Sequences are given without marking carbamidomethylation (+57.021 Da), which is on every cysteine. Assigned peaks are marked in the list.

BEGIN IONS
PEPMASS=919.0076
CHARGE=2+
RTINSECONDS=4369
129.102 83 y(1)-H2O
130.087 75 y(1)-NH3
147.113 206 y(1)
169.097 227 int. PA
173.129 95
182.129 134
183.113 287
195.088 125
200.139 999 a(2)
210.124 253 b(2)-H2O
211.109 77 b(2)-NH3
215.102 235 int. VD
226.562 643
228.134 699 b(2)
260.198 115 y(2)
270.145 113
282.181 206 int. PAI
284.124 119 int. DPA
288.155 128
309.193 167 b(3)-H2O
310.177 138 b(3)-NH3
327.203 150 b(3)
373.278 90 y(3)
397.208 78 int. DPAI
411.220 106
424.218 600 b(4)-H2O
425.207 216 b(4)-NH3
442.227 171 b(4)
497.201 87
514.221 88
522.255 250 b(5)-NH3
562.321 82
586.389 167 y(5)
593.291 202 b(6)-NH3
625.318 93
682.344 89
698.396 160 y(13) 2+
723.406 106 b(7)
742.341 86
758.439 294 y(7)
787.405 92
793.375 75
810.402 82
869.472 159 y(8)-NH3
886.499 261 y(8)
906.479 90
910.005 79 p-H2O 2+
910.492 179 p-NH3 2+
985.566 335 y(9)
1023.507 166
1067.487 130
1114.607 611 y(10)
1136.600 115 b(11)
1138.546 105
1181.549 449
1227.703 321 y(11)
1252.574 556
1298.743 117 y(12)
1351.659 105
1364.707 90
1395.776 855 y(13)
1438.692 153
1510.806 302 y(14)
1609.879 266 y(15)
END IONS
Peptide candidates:
1. QVVDPAIEVQGDNVIIK [99%]
Molecular formula: C81H137N21O27 | Calculated monoisotopic mass: 1835.9993 Da | Intensity explained: 69% | Measured neutral mass: 1836.001 Da | Order taken from the database: Q1-V2, N13-V14

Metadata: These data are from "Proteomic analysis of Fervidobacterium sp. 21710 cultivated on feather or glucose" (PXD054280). Sample details: organism: Fervidobacterium sp; strain: DSM 21710; genome: CP126500. Proteins were cut into peptides with trypsin. For these measurements the instrument was Orbitrap Exploris 480.